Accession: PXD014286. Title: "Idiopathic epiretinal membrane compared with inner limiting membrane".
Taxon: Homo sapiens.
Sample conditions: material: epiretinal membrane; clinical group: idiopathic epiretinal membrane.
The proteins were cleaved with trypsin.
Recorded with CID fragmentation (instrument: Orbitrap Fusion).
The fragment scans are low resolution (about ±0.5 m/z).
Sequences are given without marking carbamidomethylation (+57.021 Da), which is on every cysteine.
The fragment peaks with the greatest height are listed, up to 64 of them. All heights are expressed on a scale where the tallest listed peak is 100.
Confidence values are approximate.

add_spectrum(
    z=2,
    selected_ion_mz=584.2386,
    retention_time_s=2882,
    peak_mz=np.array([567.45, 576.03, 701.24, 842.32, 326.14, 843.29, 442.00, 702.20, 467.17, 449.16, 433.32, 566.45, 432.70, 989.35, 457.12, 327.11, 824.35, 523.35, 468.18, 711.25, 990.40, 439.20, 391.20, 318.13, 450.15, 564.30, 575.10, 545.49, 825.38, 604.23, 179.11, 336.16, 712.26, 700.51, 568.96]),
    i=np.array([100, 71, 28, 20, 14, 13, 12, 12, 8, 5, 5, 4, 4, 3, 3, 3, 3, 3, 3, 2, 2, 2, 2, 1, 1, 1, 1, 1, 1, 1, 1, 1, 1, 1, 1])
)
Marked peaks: 576.03: prec-NH3++ | 701.24: y5 | 842.32: b7 | 326.14: y2 | 843.29: b7 isotope | 702.20: y5 isotope | 467.17: b4 | 449.16: b4-H2O | 989.35: b8 | 457.12: y3 | 824.35: b7-H2O | 468.18: b4 isotope | 711.25: b6 | 990.40: b8 isotope | 318.13: b3-H2O | 564.30: b5 | 825.38: b7-H2O isotope | 179.11: y1 | 336.16: b3 | 712.26: b6 isotope
Candidate sequences:
1. FSTMPFMFC (0.99)
Mods: only the fixed ones
Chemical formula: C54H74N10O13S3
Monoisotopic mass: 1166.4599 Da
Precursor error: +2.4 ppm
Protein's organism: Homo sapiens
Precursor neutral mass: 1166.463 Da
Peptide ends: one end was not made by the enzyme